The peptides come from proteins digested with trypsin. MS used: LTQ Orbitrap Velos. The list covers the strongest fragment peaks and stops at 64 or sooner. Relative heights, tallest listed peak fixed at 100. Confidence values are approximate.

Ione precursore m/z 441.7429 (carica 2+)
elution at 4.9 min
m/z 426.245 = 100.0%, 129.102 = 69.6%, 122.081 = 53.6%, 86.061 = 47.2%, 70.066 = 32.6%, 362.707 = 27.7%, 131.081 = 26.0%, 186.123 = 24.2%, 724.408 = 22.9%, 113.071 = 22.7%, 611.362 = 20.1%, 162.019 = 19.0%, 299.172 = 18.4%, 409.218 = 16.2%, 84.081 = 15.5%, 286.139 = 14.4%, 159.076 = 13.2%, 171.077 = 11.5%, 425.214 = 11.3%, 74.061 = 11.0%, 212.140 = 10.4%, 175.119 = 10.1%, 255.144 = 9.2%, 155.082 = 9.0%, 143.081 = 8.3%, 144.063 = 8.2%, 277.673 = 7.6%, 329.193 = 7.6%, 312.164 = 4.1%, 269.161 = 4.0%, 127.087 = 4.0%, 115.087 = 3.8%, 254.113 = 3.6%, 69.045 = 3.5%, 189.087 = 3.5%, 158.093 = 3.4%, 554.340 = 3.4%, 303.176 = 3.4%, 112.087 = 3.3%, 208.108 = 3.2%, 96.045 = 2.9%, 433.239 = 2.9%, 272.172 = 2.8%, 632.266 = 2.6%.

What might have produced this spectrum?
#1 GTP(ox)GKPGPR: 90%

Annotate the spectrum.
175.12 = y1 +R, 272.17 = y2 +P, 329.19 = y3 +G, 426.25 = y4 +P, 554.34 = y5 +K, 277.67 = y5++, 611.36 = y6 +G, 724.41 = y7 +P(ox), 362.71 = y7++, 159.08 = b2 +GT, 158.09 = y1-NH3, 255.14 = y2-NH3, 312.16 = y3-NH3, 409.22 = y4-NH3, 269.16 = y5-NH3++, 254.11 = b3-H2O, 131.08 = a2, 127.09 = PG-CO internal, 143.08 = P(ox)G-CO internal, 155.08 = PG internal, 171.08 = P(ox)G internal, 186.12 = GK internal, 299.17 = P(ox)GK internal, 70.07 = immonium P, 74.06 = immonium T, 84.08 = immonium K-NH3, 112.09 = immonium R-NH3

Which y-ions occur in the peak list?
y1, y2, y3, y4, y5, y6 and y7.

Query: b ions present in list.
b2.

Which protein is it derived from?
Collagen alpha-1(V) chain (COL5A1, P20908), residues 901 to 909.